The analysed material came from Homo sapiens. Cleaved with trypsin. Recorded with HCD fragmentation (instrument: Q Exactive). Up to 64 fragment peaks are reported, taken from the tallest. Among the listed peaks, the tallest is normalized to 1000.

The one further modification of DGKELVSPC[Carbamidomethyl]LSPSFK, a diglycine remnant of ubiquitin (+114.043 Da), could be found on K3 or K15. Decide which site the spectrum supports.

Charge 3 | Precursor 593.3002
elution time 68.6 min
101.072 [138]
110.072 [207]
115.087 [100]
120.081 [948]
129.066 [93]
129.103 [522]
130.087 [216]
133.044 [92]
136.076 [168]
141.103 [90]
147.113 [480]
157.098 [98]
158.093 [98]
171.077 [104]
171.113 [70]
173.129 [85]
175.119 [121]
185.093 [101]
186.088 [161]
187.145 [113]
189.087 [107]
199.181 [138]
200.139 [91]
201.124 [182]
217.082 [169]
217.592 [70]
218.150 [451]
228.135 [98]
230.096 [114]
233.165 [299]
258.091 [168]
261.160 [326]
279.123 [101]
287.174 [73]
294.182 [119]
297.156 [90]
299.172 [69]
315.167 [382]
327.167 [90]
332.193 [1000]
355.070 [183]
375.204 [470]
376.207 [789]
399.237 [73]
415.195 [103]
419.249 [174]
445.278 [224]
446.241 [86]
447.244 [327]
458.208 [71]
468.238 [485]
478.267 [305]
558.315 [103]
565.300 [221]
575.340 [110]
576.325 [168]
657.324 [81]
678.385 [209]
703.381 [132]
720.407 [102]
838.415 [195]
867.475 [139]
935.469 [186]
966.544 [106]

Position of the modification: K3. Written out: DGK[GG]ELVSPC[Carbamidomethyl]LSPSFK. y1 at 147.113, y8++ at 468.238 and y4 at 478.267: consistent with K3, not with K15.

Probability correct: 0.99
Fragment ions: 147.113: y1 +K | 294.182: y2 +F | 478.267: y4 +PS | 565.300: y5 +S | 678.385: y6 +L | 838.415: y7 +C[Carbamidomethyl] | 935.469: y8 +P | 468.238: y8++ | 415.195: b3 +DGK[GG] | 657.324: b5 +EL | 129.103: y1-H2O | 130.087: y1-NH3 | 458.208: SPC[Carbamidomethyl]L internal | 120.081: imm(F) | 133.044: imm(C(cam))